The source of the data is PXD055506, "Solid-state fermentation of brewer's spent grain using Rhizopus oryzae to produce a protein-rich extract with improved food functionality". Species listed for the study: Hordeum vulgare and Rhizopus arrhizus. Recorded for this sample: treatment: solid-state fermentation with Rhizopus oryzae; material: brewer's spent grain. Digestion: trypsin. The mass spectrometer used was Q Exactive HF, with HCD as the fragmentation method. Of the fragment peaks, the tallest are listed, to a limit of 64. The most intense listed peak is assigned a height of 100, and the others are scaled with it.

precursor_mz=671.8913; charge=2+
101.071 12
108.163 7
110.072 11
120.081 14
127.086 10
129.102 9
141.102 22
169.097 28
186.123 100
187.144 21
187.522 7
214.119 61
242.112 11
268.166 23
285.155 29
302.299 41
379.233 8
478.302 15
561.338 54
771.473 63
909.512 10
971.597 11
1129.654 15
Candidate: NVASTVPLPAVFK
P(correct): 0.90
Modified residues: none | Molecular formula: C63H103N15O17 | Intensity explained: 78% | Bond coverage: 5 of 12 | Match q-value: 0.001 | Order not fixed by the main ion series: N1-V2, T5-V6, P7-L8, P9-K13
Annotated peaks:
mz,ion
561.34,y(5)
771.47,y(7)
971.60,y(9)
1129.65,y(11)
214.12,b(2)
285.16,b(3)
129.10,y(1)-18
186.12,a(2)
141.10,internal PA-28
169.10,internal PA
268.17,internal PAV
379.23,internal PLPA
478.30,internal PLPAV
120.08,F immonium